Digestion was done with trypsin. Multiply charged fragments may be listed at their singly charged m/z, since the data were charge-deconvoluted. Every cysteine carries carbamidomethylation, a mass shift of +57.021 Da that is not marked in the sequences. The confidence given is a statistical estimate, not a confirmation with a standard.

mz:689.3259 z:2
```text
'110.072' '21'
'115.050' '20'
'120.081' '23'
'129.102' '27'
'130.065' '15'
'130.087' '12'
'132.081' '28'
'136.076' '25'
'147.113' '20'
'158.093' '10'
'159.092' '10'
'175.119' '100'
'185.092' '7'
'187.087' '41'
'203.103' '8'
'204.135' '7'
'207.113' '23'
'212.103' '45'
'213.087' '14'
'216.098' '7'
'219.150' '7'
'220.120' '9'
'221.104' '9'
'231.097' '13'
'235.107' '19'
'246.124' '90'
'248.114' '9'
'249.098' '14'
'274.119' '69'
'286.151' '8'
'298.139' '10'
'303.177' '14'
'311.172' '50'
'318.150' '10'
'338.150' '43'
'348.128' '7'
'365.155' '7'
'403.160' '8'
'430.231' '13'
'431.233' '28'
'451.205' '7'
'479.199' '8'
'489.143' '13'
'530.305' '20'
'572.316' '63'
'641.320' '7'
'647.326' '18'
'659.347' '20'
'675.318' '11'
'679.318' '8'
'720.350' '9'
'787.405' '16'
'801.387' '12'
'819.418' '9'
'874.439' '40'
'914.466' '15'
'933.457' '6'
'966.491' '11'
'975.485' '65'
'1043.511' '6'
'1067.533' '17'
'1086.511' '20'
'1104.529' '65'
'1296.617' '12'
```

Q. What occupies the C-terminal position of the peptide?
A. Arginine (R).

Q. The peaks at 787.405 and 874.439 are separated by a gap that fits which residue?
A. The match is serine (S): gap 87.034, residue mass 87.032.

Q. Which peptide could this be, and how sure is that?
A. SWETSQENLQR
Match probability: 0.99

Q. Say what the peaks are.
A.
- 175.119: y1
- 246.124: a2
- 274.119: b2
- 975.485: y8
- 1104.529: y9
- 874.439: y7
- 1086.511: y9-18
- 659.347: y5
- 530.305: y4
- 787.405: y6
- 213.087: int ET-18
- 303.177: y2
- 231.097: int ET
- 159.092: imm W
- 158.093: y1-17
- 203.103: int ET-28
- 286.151: y2-17
- 403.160: b3
- 216.098: int SQ